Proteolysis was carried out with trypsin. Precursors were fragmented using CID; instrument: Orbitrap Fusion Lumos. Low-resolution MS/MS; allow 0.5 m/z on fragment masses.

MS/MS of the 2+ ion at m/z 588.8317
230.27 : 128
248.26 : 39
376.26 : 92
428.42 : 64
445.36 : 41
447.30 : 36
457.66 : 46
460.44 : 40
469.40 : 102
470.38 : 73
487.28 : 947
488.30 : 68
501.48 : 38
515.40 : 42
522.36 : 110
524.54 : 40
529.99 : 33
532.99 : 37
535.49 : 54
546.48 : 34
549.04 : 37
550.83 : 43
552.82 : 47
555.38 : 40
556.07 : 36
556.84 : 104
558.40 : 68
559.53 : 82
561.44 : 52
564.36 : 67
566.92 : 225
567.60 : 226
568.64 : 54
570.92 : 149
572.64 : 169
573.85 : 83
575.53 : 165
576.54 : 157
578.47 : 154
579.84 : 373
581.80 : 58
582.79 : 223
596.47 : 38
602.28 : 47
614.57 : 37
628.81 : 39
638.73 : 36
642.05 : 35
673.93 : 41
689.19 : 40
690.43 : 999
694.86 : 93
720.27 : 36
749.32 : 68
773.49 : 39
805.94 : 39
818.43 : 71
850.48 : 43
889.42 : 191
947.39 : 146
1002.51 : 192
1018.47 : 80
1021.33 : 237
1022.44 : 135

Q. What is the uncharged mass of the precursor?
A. (m/z − 1.00728) × 2 = 1175.649 Da.

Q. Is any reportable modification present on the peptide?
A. Yes - a TMT 6/10/11-plex tag on the N-terminus.

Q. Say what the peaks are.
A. 487.28 (y4), 488.30 (y4 iso1), 579.84 (precursor-18(2+)), 602.28 (y5), 690.43 (b4), 749.32 (y6), 818.43 (b5), 850.48 (y7), 889.42 (b6), 1002.51 (b7)

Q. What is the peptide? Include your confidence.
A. (+229.16)-PTFDQALR
Assignment confidence: 0.99
Also possible: none